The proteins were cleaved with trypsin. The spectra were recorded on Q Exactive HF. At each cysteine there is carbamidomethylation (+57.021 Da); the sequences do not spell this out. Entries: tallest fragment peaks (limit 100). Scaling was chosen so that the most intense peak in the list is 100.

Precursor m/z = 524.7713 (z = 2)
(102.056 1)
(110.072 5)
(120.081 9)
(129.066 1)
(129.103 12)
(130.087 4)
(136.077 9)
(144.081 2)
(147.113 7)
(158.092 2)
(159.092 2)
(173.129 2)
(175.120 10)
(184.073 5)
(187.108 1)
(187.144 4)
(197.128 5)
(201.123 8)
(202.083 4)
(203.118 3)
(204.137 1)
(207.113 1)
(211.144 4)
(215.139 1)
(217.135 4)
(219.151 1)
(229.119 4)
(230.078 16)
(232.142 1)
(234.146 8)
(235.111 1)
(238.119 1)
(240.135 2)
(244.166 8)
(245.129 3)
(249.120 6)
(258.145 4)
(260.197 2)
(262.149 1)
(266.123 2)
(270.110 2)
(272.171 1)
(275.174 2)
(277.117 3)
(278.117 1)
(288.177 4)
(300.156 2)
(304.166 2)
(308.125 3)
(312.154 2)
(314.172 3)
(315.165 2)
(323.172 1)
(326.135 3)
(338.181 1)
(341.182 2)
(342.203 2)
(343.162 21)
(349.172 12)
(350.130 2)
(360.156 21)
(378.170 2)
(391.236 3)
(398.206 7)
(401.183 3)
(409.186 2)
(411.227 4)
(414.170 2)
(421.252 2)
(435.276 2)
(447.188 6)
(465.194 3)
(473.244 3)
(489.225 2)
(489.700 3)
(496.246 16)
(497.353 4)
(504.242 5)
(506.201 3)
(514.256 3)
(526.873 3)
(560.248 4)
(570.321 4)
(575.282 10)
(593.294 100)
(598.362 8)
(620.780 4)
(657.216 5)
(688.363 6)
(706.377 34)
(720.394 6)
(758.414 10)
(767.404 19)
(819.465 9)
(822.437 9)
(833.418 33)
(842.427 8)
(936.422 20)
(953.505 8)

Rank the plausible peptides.
NDLLPFN(deam)SK
Estimated confidence: 99%
Competing matches: none

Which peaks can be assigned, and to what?
147.113: y1, 234.146: y2, 349.172: y3, 496.246: y4, 593.294: y5, 706.377: y6, 819.465: y7, 230.078: b2, 343.162: b3, 129.103: y1-H2O, 130.087: y1-NH3, 575.282: y5-H2O, 688.363: y6-H2O, 326.135: b3-NH3, 202.083: a2, 315.165: a3, 201.123: DL-CO internal, 211.144: LP internal, 217.135: PF-CO internal, 229.119: DL internal, 245.129: PF internal, 342.203: DLL internal, 360.156: PFN(deam) internal, 447.188: PFN(deam)S internal, 473.244: LPFN(deam) internal, 120.081: Imm-F

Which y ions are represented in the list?
y1, y2, y3, y4, y5, y6 and y7.

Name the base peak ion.
For m/z 593.294, the assignment is y5: the last 5 residues (PFNSK), charge 1+.

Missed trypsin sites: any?
The peptide contains none.